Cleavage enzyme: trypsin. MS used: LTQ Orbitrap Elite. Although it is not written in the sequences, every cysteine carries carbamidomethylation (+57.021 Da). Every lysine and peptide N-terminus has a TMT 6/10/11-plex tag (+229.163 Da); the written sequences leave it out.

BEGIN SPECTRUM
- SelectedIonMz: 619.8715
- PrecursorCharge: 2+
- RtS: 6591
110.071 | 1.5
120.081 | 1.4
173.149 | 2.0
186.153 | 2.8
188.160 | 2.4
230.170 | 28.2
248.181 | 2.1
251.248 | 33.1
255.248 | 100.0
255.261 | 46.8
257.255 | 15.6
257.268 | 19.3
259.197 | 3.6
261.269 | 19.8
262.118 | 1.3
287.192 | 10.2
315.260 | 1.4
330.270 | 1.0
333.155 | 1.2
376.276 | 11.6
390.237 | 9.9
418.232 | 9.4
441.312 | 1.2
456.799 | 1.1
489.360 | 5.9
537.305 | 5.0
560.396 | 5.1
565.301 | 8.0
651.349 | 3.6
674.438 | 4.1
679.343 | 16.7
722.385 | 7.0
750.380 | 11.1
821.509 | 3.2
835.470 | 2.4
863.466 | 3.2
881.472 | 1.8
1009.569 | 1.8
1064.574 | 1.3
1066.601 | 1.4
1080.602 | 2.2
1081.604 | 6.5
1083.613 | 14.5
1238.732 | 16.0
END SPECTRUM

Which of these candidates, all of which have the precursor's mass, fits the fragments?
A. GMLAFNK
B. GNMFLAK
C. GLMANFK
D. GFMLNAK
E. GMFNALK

The answer is E.

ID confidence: confident
Fragment annotation:
imm(F) 120.081
whole tag 230.170
a1 259.197
b1 287.192
internal-FNA 333.155
y1 376.276
a2 390.237
b2 418.232
y2 489.360
a3 537.305
y3 560.396
b3 565.301
a4 651.349
y4 674.438
b4 679.343
a5 722.385
b5 750.380
y5 821.509
a6 835.470
b6 863.466
prec 1238.732